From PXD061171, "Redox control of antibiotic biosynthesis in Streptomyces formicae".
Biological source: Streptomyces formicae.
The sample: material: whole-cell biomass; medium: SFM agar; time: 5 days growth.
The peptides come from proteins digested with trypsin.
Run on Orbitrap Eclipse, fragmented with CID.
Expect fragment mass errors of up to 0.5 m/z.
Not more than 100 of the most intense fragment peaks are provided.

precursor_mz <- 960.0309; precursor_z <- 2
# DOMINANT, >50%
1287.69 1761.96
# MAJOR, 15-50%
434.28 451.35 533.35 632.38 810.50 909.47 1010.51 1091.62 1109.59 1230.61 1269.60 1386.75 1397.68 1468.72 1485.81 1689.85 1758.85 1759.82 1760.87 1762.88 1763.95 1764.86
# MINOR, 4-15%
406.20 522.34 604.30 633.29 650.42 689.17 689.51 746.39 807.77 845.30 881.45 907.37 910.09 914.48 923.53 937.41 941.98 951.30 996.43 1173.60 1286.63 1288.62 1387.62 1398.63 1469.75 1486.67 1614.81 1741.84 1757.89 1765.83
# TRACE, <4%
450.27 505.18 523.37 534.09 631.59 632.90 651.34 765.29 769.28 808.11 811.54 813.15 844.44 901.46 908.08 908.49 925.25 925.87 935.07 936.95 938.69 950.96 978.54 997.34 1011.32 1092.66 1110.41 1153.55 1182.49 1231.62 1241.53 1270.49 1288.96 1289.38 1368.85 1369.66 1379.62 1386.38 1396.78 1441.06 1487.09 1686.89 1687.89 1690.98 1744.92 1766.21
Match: [+304.2071]-EVVGGYSIC[+57.0215]QAK[+304.2071]
Certainty: 99%
PTMs: a TMTpro tag on the N-terminus, carbamidomethylation on C9 and a TMTpro tag on K12 | Chemical formula: C72[13C]14H141N17[15N]4O25S | Explained intensity: 63% | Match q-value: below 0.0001 | Source protein: PhnB protein (KY5_4845, A0A291QEJ2) | Residues: 75-86 | Precursor neutral mass: 1918.047 Da | Stretches of unproven order: none
Explained peaks:
- 451.35: y1 +K[+304.2071]
- 522.34: y2 +A
- 650.42: y3 +Q
- 810.50: y4 +C[+57.0215]
- 923.53: y5 +I
- 1010.51: y6 +S
- 1173.60: y7 +Y
- 1230.61: y8 +G
- 1287.69: y9 +G
- 1386.75: y10 +V
- 1485.81: y11 +V
- 434.28: b1 +[+304.2071]-E
- 533.35: b2 +V
- 632.38: b3 +V
- 689.51: b4 +G
- 746.39: b5 +G
- 909.47: b6 +Y
- 996.43: b7 +S
- 1109.59: b8 +I
- 1269.60: b9 +C[+57.0215]
- 1397.68: b10 +Q
- 1468.72: b11 +A
- 978.54: b7-H2O
- 1091.62: b8-H2O
- 406.20: a1
- 604.30: a3
- 881.45: a6
- 950.96: precursor-H2O++
- 523.37: y2 isotope
- 651.34: y3 isotope
- 811.54: y4 isotope
- 997.34: b7 isotope
- 1011.32: y6 isotope
- 1092.66: b8-H2O isotope
- 1110.41: b8 isotope
- 1231.62: y8 isotope
- 1270.49: b9 isotope
- 1288.62: y9 isotope
- 1387.62: y10 isotope
- 1398.63: b10 isotope
- 1469.75: b11 isotope
- 1486.67: y11 isotope